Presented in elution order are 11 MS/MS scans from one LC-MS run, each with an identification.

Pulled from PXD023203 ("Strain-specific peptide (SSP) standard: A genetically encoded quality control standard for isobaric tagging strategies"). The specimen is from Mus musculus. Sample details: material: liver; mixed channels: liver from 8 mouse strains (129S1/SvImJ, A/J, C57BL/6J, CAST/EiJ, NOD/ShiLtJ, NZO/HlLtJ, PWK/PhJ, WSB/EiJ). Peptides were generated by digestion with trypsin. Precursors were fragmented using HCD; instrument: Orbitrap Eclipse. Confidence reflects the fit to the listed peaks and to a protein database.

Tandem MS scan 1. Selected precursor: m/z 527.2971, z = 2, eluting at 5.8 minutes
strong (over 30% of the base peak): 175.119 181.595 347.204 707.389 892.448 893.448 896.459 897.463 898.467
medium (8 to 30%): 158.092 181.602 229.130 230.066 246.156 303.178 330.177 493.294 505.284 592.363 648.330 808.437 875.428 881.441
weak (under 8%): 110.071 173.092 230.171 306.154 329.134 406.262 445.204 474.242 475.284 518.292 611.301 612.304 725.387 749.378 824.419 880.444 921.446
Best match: [TMTpro]-TSVDTAR 0.99
Modifications: a TMTpro tag on the N-terminus
Bonds covered: 6 of 6
Protein match: Lon protease homolog 2, peroxisomal (Lonp2, Q9DBN5)
Marked peaks: 175.119 y1 +R, 246.156 y2 +A, 347.204 y3 +T, 648.330 y6 +SVD, 406.262 b1 +[TMTpro]-T, 493.294 b2 +S, 592.363 b3 +V, 707.389 b4 +D, 808.437 b5 +T, 158.092 y1-NH3, 229.130 y2-NH3, 330.177 y3-NH3, 445.204 y4-NH3, 475.284 b2-H2O, 518.292 precursor-H2O++

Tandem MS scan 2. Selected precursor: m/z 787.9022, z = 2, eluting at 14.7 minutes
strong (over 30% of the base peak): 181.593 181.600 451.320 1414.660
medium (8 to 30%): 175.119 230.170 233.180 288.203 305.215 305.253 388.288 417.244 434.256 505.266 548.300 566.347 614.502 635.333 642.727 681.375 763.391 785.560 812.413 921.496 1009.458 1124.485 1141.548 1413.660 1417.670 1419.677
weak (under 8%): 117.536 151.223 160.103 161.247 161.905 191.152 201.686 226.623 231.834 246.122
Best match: [TMTpro]-ENSQMDDK[TMTpro] 0.99
Modifications: a TMTpro tag on the N-terminus and a TMTpro tag on K8
Bonds covered: 7 of 7
Protein match: Vacuolar protein sorting-associated protein 35 (Vps35, Q9EQH3)
Marked peaks: 451.320 y1 +K[TMTpro], 566.347 y2 +D, 681.375 y3 +D, 812.413 y4 +M, 1141.548 y7 +NSQ, 434.256 b1 +[TMTpro]-E, 548.300 b2 +N, 635.333 b3 +S, 763.391 b4 +Q, 1009.458 b6 +MD, 1124.485 b7 +D, 305.215 tag ion

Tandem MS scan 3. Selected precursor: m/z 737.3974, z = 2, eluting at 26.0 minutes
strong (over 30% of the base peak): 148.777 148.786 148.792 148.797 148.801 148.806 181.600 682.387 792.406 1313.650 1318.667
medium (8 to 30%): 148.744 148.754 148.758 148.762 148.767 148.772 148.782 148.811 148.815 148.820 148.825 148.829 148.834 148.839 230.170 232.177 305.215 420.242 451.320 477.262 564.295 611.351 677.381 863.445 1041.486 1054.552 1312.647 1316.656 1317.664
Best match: [TMTpro]-DGSIDAC[Carbamidomethyl]K[TMTpro] 0.99
Modifications: a TMTpro tag on the N-terminus, carbamidomethylation on C7 and a TMTpro tag on K8
Bonds covered: 7 of 7
Protein match: Complement factor I (Cfi, Q61129)
Marked peaks: 451.320 y1 +K[TMTpro], 611.351 y2 +C[Carbamidomethyl], 682.387 y3 +A, 1054.552 y7, 420.242 b1 +[TMTpro]-D, 477.262 b2 +G, 564.295 b3 +S, 677.381 b4 +I, 792.406 b5 +D, 863.445 b6 +A, 305.215 tag ion

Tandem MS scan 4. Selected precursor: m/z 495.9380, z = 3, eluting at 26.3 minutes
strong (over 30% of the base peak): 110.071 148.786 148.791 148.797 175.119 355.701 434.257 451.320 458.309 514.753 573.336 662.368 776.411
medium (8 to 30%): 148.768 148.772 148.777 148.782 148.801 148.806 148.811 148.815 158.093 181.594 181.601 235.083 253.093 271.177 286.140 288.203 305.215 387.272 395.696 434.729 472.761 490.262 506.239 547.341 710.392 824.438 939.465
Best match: [TMTpro]-EIDNHDAVLR 0.99
Modifications: a TMTpro tag on the N-terminus
Bonds covered: 9 of 9
Protein match: Beta-galactoside alpha-2,6-sialyltransferase 1 (St6gal1, Q64685)
Marked peaks: 175.119 y1 +R, 288.203 y2 +L, 387.272 y3 +V, 458.309 y4 +A, 573.336 y5 +D, 710.392 y6 +H, 355.701 y6++, 824.438 y7 +N, 939.465 y8 +D, 434.257 b1 +[TMTpro]-E, 547.341 b2 +I, 662.368 b3 +D, 776.411 b4 +N, 514.753 b6++ +HD, 158.093 y1-NH3, 271.177 y2-NH3, 506.239 b6-NH3++, 490.262 precursor-NH3+++, 253.093 int HD, 286.140 int DAV, 110.071 imm(H), 305.215 tag ion

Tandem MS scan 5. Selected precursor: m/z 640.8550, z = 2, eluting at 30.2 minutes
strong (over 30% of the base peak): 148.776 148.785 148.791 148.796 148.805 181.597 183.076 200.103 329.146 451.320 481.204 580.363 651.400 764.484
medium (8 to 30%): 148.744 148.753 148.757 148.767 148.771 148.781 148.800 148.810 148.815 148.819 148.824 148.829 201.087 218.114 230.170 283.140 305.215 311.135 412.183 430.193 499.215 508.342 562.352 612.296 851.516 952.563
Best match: [Acetyl]-SAQTSLAEK[TMTpro] 0.99
Modifications: acetylation on the N-terminus and a TMTpro tag on K9
Bonds covered: 7 of 8
Marked peaks: 451.320 y1 +K[TMTpro], 580.363 y2 +E, 651.400 y3 +A, 764.484 y4 +L, 851.516 y5 +S, 952.563 y6 +T, 201.087 b2 +[Acetyl]-SA, 329.146 b3 +Q, 430.193 b4 +T, 562.352 y2-H2O, 183.076 b2-H2O, 311.135 b3-H2O, 412.183 b4-H2O, 499.215 b5-H2O, 612.296 b6-H2O, 200.103 int AQ, 305.215 tag ion

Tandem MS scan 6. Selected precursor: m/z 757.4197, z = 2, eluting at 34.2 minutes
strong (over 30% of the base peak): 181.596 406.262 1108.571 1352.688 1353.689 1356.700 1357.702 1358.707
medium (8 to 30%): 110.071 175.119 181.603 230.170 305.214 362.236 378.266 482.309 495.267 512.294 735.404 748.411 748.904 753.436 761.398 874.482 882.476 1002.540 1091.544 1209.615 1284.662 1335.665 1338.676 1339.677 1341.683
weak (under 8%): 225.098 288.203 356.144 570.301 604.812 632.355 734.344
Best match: [TMTpro]-TPEELQHSLR 0.99
Modifications: a TMTpro tag on the N-terminus
Bonds covered: 8 of 9
Protein match: 2-hydroxyacyl-CoA lyase 1 (Hacl1, Q9QXE0)
Marked peaks: 175.119 y1 +R, 288.203 y2 +L, 512.294 y4 +HS, 753.436 y6 +LQ, 882.476 y7 +E, 1108.571 y9 +PE, 406.262 b1 +[TMTpro]-T, 632.355 b3 +PE, 761.398 b4 +E, 874.482 b5 +L, 1002.540 b6 +Q, 570.301 b7++ +H, 495.267 y4-NH3, 1091.544 y9-NH3, 1209.615 b8-NH3, 604.812 b8-H2O++, 378.266 a1, 748.411 precursor-H2O++, 748.904 precursor-NH3++, 225.098 int HS, 356.144 int PEE, 734.344 int PEELQH, 110.071 imm(H), 305.214 tag ion

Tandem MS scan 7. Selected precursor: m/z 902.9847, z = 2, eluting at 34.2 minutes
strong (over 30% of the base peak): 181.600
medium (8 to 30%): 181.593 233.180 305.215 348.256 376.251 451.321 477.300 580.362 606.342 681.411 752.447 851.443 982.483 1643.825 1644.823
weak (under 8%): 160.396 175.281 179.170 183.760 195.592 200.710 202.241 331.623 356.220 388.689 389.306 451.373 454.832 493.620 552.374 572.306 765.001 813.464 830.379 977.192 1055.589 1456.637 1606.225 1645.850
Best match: [TMTpro]-ATESSAMAATEK[TMTpro] 0.99
Modifications: a TMTpro tag on the N-terminus and a TMTpro tag on K12
Bonds covered: 9 of 11
Protein match: NADH dehydrogenase [ubiquinone] 1 alpha subcomplex subunit 7 (Ndufa7, A0A068BGR9)
Marked peaks: 451.321 y1 +K[TMTpro], 580.362 y2 +E, 681.411 y3 +T, 752.447 y4 +A, 376.251 b1 +[TMTpro]-A, 477.300 b2 +T, 606.342 b3 +E, 851.443 b6 +SSA, 982.483 b7 +M, 348.256 a1, 305.215 tag ion

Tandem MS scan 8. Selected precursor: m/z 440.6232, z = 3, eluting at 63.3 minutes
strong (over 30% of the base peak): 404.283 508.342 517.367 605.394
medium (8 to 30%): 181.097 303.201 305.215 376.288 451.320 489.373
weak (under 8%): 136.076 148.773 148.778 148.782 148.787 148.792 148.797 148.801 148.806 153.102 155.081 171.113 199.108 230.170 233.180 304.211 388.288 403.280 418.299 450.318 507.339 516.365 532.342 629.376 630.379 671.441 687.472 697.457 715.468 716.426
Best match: [TMTpro]-VIPTPGK[TMTpro] 0.98
Modifications: a TMTpro tag on the N-terminus and a TMTpro tag on K7
Bonds covered: 5 of 6
Marked peaks: 451.320 y1 +K[TMTpro], 508.342 y2 +G, 605.394 y3 +P, 303.201 y3++, 404.283 b1 +[TMTpro]-V, 517.367 b2 +I, 715.468 b4 +PT, 697.457 b4-H2O, 376.288 a1, 489.373 a2, 687.472 a4, 155.081 int PG, 171.113 int PT-CO, 181.097 int PT-H2O, 199.108 int PT, 305.215 tag ion

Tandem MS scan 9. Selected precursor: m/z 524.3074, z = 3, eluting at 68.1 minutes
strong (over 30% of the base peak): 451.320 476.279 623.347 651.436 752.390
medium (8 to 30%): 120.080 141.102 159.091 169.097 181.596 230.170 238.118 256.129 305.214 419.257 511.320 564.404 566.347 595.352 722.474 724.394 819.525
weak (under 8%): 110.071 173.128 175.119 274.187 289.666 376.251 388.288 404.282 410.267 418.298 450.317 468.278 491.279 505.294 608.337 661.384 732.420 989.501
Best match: [TMTpro]-NGFEPASLK[TMTpro] 0.99
Modifications: a TMTpro tag on the N-terminus and a TMTpro tag on K9
Bonds covered: 8 of 8
Protein match: Myosin-9 (Myh9, Q8VDD5)
Marked peaks: 451.320 y1 +K[TMTpro], 564.404 y2 +L, 651.436 y3 +S, 722.474 y4 +A, 819.525 y5 +P, 410.267 y5++, 419.257 b1 +[TMTpro]-N, 476.279 b2 +G, 623.347 b3 +F, 752.390 b4 +E, 989.501 b7-H2O, 595.352 a3, 724.394 a4, 141.102 int PA-CO, 169.097 int PA, 238.118 int PAS-H2O, 256.129 int PAS, 120.080 imm(F), 305.214 tag ion

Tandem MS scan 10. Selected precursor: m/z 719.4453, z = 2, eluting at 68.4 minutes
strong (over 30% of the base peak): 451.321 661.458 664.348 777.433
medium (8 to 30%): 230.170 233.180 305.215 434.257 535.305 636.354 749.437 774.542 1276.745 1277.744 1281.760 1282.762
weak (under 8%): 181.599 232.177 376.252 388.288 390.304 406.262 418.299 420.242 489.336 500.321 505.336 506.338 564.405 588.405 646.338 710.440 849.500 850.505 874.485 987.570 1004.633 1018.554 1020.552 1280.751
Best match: [TMTpro]-ETEIPLK[TMTpro] 0.99
Modifications: a TMTpro tag on the N-terminus and a TMTpro tag on K7
Bonds covered: 6 of 6
Protein match: Cytochrome P450 3A13 (Cyp3a13, Q64464)
Marked peaks: 451.321 y1 +K[TMTpro], 564.405 y2 +L, 661.458 y3 +P, 774.542 y4 +I, 1004.633 y6 +TE, 434.257 b1 +[TMTpro]-E, 535.305 b2 +T, 664.348 b3 +E, 777.433 b4 +I, 874.485 b5 +P, 987.570 b6 +L, 646.338 b3-H2O, 406.262 a1, 636.354 a3, 749.437 a4, 710.440 precursor-H2O++, 305.215 tag ion

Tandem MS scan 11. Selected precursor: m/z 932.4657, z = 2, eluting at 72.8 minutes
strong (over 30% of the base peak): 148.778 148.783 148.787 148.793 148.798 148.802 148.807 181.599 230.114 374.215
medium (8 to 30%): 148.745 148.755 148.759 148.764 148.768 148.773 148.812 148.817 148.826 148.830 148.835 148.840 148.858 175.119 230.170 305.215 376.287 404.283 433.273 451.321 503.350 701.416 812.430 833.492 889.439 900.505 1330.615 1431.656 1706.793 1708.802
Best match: [TMTpro]-QTMFYAEVTDAQR 0.90
Modifications: a TMTpro tag on the N-terminus
Bonds covered: 6 of 12
Protein match: Uridine diphosphate glucose pyrophosphatase NUDT14 (Nudt14, Q9D142)
Marked peaks: 175.119 y1 +R, 374.215 y3 +AQ, 889.439 y8, 1330.615 y11 +MFY, 1431.656 y12 +T, 433.273 b1 +[TMTpro]-Q, 812.430 b4 +TMF, 305.215 tag ion